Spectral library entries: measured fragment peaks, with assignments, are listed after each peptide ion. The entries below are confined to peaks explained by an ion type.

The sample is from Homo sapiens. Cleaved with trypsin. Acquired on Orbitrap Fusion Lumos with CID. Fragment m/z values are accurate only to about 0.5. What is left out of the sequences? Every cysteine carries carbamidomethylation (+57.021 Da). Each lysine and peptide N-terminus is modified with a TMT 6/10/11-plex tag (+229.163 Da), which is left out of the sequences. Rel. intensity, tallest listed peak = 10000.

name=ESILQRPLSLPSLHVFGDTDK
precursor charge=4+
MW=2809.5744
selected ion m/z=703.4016
# M/Z	int	Ion
376.32	1371	y1
491.29	431	y2
601.29	10000	b14^3
634.33	6733	b15^3
740.65	2273	b18^3
764.39	2062	y5
765.36	934	y5 M+1
776.18	1040	b12^2
823.73	906	b13-18^2
832.75	7056	b13^2
893.47	351	y6-18
901.37	1189	b14^2
911.44	3965	y6
912.43	1923	y6 M+1
1010.48	946	y7
1011.53	654	y7 M+1
Confidence in the match: very high, 99%

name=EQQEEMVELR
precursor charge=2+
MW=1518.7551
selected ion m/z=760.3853
# M/Z	int	Ion
271.14	736	y2-17
288.15	4043	y2
331.18	533	a1
359.10	1475	b1
417.21	447	y3
487.23	1211	b2
516.31	547	y4
587.40	601	a3
615.30	1423	b3
629.39	695	y5-18
647.30	6455	y5
716.36	851	a4
727.43	523	b4-17
744.32	1710	b4
751.53	3594	precursor-18^2
776.32	1466	y6
845.34	1111	a5
873.42	4314	b5
905.34	1216	y7
1004.46	3137	b6
1015.40	531	y8-18
1016.57	424	y8-18 M+1
1033.56	1033	y8
1034.51	367	y8 M+1
1103.44	3411	b7
1143.49	475	y9-18
1144.45	955	y9-17
1161.46	2024	y9
1204.50	370	a8
1232.49	10000	b8
1233.32	1024	b8 M+1
1345.60	1818	b9
Confidence in the match: very high, 99%

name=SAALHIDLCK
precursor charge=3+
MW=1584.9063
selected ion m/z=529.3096
# M/Z	int	Ion
355.25	8193	b5^2
376.29	2195	y1
377.27	484	y1 M+1
411.85	2235	b6^2
439.34	576	y5^2
459.33	515	b3
460.37	151	b3 M+1
469.34	10000	b7^2
507.71	665	y6^2
523.33	1328	precursor-18^3
536.32	3374	y2
537.24	312	y2 M+1
572.34	4937	b4
573.31	519	b4 M+1
605.87	723	b9^2
649.39	2632	y3
650.32	275	y3 M+1
709.40	1726	b5
710.36	216	b5 M+1
764.47	5942	y4
765.41	752	y4 M+1
877.56	1699	y5
878.48	271	y5 M+1
Confidence in the match: very high, 99%

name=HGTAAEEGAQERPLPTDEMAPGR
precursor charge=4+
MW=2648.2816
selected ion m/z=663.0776
# M/Z	int	Ion
329.11	2333	y3
398.85	5081	b6^2
400.17	3065	y4
463.42	7140	b7^2
487.39	6190	y9^2
491.71	2914	b8^2
527.40	4749	b9^2
531.25	3446	y5
532.33	1373	y5 M+1
591.37	4193	b10^2
596.16	1709	b4
733.98	4236	b12^2
735.13	4700	y13^2
775.12	10000	y7
796.38	1545	b6
799.10	4387	y14^2
834.70	2538	y15^2
838.78	5666	b14^2
863.42	8322	y16^2
927.75	3076	y17^2
992.38	1479	y18^2
Confidence in the match: very high, 99%

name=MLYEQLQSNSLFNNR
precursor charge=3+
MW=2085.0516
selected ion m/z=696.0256
# M/Z	int	Ion
289.15	1227	y2
403.23	4180	y3
474.32	1369	b2
504.35	9290	b6^2
540.27	1863	y9^2
550.27	9830	y4
568.37	2580	b7^2
596.77	1195	y10^2
611.86	6458	b8^2
637.43	2732	b3
659.85	1867	b9-18^2
663.37	4528	y5
664.39	1172	y5 M+1
668.83	2559	b9^2
703.41	5014	b10-18^2
712.43	7566	b10^2
750.40	4549	y6
751.48	1340	y6 M+1
760.00	8808	b11-18^2
842.60	4006	b12^2
847.37	1234	y7-17
864.49	3524	y7
894.51	10000	b5
895.49	1751	b5 M+1
951.45	5245	y8
952.39	1559	y8 M+1
956.54	1662	b14^2
1007.50	4024	b6
1062.54	1573	y9-17
1079.53	2587	y9
1135.59	2248	b7
Confidence in the match: very high, 99%